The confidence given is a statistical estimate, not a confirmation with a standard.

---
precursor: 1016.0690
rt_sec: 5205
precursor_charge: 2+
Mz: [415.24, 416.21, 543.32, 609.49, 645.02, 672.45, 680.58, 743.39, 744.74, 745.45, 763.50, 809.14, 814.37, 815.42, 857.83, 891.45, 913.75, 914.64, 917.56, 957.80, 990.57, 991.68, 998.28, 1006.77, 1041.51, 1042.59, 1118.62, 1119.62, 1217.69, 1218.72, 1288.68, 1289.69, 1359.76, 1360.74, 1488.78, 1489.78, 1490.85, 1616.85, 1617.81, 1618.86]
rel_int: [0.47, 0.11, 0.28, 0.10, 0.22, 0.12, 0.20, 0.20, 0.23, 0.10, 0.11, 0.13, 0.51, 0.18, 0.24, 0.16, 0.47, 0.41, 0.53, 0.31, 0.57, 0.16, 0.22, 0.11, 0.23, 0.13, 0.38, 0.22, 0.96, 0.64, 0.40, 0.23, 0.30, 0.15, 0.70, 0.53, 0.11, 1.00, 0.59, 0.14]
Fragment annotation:
- 415.24: y4
- 543.32: y5 +Q
- 672.45: y6 +E
- 743.39: y7 +A
- 814.37: y8 +A
- 1041.51: y11 +GAV
- 763.50: b5
- 891.45: b7 +GA
- 990.57: b8 +V
- 1118.62: b10 +GA
- 1217.69: b11 +V
- 1288.68: b12 +A
- 1359.76: b13 +A
- 1488.78: b14 +E
- 1616.85: b15 +Q
- 745.45: b5-H2O
- 416.21: y4 13C
- 815.42: y8 13C
- 991.68: b8 13C
- 1042.59: y11 13C
- 1119.62: b10 13C
- 1218.72: b11 13C
- 1289.69: b12 13C
- 1360.74: b13 13C
- 1489.78: b14 13C
- 1617.81: b15 13C
Putative peptide: [TMT6plex]-GLLYSGAVGAVAAEQPISV (99%)
Theoretical neutral mass: 2030.1251 Da | Mass error: -0.8 ppm | Intensity explained: 73% | Bonds covered: 9 of 18 | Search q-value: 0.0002 | Protein: Pyruvate kinase (Synpcc7942_0098, Q31S39) | Species: Synechococcus elongatus | Observed mass: 2030.123 Da

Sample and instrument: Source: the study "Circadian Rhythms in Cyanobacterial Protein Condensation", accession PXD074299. The specimen is from Synechococcus elongatus PCC 7942 = FACHB-805. The sample: strain: PCC 7942; time: dawn; extract: soluble supernatant fraction. Enzyme: trypsin. Fragmentation: CID; instrument: Orbitrap Fusion Lumos. MS2 resolution: low (0.5 m/z tolerance).